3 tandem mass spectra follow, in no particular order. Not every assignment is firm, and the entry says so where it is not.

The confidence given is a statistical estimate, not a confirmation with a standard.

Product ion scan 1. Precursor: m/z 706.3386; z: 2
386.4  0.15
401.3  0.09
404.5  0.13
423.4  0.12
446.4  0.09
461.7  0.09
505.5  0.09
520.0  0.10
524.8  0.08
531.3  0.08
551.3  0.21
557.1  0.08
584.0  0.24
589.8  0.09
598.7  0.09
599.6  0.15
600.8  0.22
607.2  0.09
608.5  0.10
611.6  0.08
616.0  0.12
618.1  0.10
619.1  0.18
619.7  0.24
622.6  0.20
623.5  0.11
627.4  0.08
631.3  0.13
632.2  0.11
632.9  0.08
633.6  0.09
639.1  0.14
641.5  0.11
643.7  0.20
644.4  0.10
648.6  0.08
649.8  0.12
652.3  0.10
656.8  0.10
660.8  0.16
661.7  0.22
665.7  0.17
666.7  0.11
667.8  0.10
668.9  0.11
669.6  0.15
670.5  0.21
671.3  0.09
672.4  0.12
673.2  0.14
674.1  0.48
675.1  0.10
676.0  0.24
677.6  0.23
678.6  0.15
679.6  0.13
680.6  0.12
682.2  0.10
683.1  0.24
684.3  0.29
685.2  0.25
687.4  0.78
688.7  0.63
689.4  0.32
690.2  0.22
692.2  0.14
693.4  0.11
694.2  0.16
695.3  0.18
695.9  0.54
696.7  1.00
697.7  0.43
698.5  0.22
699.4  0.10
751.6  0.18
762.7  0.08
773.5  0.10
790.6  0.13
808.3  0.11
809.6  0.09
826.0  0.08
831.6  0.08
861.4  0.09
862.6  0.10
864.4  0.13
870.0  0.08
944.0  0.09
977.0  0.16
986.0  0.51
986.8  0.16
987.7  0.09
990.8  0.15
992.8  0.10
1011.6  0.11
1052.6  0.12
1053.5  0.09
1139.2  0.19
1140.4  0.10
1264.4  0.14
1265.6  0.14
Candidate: [Carbamidomethyl]-TNQM[Oxidation]LEAFEQK
Estimated confidence: 80%
Close rivals: none in contention
Assigned peaks: 401.3 b3, 404.5 y3, 531.3 b4-NH3, 551.3 y4, 622.6 y5, 751.6 y6, 762.7 a6, 773.5 b6-NH3, 790.6 b6, 861.4 b7, 864.4 y7, 1011.6 y8, 1265.6 b10

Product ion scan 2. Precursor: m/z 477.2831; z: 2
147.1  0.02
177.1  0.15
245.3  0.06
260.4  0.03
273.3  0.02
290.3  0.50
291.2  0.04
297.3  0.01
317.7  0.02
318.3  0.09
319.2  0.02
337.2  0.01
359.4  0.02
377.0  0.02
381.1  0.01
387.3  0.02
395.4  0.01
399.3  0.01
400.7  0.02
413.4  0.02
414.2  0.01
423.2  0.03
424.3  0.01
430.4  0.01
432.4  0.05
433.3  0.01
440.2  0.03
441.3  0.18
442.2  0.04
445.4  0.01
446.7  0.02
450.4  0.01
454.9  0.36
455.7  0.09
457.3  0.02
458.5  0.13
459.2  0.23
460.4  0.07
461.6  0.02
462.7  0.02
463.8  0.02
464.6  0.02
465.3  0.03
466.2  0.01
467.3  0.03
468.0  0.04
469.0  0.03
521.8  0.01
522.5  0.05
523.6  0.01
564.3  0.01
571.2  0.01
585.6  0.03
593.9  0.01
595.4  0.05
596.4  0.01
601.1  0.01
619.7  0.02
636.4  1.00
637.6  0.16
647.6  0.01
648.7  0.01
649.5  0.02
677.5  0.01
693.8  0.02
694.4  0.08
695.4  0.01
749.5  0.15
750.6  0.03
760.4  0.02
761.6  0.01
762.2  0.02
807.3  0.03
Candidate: [Carbamidomethyl]-FINYVIK
Estimated confidence: 85%
Close rivals: none in contention
Chemical formula: C47H72N10O11 | Matched intensity: 55% | Bonds covered: 6 of 6 | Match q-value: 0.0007 | From protein: N-acetylneuraminate lyase (Npl, Q9DCJ9) | Protein positions: 252-258 | Organism: Mus musculus
Assigned peaks: 147.1 y1, 177.1 a1, 260.4 y2, 290.3 a2, 318.3 b2, 359.4 y3, 432.4 b3, 433.3 b3 isotope, 522.5 y4, 523.6 y4 isotope, 595.4 b4, 596.4 b4 isotope, 636.4 y5, 637.6 y5 isotope, 694.4 b5, 695.4 b5 isotope, 749.5 y6, 750.6 y6 isotope

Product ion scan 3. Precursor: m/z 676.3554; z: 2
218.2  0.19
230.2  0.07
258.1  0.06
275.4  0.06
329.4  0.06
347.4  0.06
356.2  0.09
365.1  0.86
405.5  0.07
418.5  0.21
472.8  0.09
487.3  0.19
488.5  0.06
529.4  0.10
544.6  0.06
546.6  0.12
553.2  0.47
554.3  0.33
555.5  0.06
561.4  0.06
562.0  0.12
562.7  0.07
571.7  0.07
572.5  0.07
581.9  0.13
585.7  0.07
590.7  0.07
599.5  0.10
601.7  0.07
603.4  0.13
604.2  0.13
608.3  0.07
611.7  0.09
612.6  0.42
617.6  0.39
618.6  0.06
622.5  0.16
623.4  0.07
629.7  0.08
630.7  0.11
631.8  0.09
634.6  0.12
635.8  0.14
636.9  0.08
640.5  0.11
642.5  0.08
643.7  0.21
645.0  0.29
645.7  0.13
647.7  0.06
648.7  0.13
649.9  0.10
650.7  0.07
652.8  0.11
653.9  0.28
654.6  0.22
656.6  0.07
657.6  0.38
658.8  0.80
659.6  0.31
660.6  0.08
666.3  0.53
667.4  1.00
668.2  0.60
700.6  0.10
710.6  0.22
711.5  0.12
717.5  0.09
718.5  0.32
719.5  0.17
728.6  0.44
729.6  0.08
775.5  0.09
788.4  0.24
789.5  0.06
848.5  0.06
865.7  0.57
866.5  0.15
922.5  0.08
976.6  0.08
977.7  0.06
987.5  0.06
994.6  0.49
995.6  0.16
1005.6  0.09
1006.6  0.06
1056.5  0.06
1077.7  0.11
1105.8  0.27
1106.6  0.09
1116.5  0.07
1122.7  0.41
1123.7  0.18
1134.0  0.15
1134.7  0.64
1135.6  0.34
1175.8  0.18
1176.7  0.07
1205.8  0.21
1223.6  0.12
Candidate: [Carbamidomethyl]-ATQEFTAKAEAK
Estimated confidence: 85%
Close rivals: none in contention
Chemical formula: C58H94N16O21 | Matched intensity: 41% | Bonds covered: 10 of 11 | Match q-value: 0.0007 | From protein: N-acetylneuraminate lyase (Npl, Q9DCJ9) | Protein positions: 288-299 | Organism: Mus musculus
Assigned peaks: 218.2 y2, 230.2 b2, 329.4 y3-H2O, 347.4 y3, 418.5 y4, 487.3 b4, 529.4 y5-NH3, 546.6 y5, 562.0 y10 2+, 612.6 y11 2+, 617.6 y6, 618.6 y6 isotope, 667.4 p-H2O 2+, 700.6 y7-H2O, 717.5 b6-H2O, 718.5 y7, 719.5 y7 isotope, 788.4 b7-H2O, 848.5 y8-NH3, 865.7 y8, 866.5 y8 isotope, 976.6 y9-H2O, 987.5 b9-H2O, 994.6 y9, 995.6 y9 isotope, 1005.6 b9, 1006.6 b9 isotope, 1122.7 y10, 1123.7 y10 isotope, 1134.7 b10, 1135.6 b10 isotope, 1205.8 b11 or y11-H2O, 1223.6 y11

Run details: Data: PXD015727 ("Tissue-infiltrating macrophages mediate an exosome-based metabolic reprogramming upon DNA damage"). Biological source: Mus musculus. Peptides were generated by digestion with trypsin. MS used: LTQ Orbitrap. Fragments were measured at unit resolution, so match them within 0.5 m/z.